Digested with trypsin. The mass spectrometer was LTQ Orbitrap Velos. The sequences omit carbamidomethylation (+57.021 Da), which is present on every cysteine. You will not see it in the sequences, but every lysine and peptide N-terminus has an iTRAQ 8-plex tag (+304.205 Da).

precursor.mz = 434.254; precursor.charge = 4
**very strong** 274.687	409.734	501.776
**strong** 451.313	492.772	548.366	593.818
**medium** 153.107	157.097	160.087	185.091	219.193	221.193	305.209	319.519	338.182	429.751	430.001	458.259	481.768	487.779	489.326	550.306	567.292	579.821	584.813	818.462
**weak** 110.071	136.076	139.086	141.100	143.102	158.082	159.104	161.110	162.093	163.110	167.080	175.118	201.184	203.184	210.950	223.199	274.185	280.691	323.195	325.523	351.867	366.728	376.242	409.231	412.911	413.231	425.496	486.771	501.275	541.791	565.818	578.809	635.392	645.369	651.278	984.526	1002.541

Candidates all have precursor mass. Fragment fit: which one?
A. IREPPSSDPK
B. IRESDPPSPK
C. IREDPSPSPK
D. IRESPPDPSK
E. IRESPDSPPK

Best fit: C

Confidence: confident
Identified fragments:
157.097: internal PS-CO
167.080: internal PS-H2O
185.091: internal PS
274.687: y2++
305.209: whole tag
366.728: y4++
409.734: b4++
429.751: prec-H2O++++
430.001: prec-NH3++++
451.313: y1
458.259: b5++
492.772: b6-H2O++
501.776: b6++
541.791: b7-NH3++
548.366: y2
550.306: b7++
584.813: b8-H2O++
593.818: b8++
635.392: y3
818.462: b4
984.526: b6-H2O
1002.541: b6